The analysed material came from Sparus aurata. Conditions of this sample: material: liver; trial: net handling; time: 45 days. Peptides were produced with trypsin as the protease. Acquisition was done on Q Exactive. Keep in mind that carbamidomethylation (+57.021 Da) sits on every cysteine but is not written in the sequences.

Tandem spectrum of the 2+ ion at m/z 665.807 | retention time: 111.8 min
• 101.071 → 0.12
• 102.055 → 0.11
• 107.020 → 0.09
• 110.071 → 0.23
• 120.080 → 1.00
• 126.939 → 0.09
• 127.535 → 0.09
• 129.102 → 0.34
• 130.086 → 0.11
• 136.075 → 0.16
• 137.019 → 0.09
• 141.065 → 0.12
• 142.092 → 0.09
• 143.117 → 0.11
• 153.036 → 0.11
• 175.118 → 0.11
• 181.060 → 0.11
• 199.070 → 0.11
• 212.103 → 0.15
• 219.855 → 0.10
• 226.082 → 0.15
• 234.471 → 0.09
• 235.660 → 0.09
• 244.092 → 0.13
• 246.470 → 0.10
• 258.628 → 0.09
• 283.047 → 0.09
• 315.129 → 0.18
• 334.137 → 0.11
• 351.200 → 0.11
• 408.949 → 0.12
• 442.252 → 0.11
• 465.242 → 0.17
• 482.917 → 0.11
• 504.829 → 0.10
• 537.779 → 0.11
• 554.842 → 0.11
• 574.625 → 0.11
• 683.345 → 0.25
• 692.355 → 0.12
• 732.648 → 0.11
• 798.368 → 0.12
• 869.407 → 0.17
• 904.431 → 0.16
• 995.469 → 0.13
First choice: QDAFADFANFGK, probability 99%
Mods: none | Chemical formula: C61H83N15O19 | Monoisotopic mass: 1329.5990 Da | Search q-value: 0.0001 | Neutral mass: 1329.599 Da | Residues whose order the peaks leave open: Q1-D2, F7-A8, F10-K12
Peak assignments:
y3	351.20
y4	465.24
y6	683.35
y7	798.37
y8	869.41
b2	244.09
b3	315.13
y1-H2O	129.10
y1-NH3	130.09
b2-H2O	226.08
a1	101.07
int. DAF	334.14
Imm-F	120.08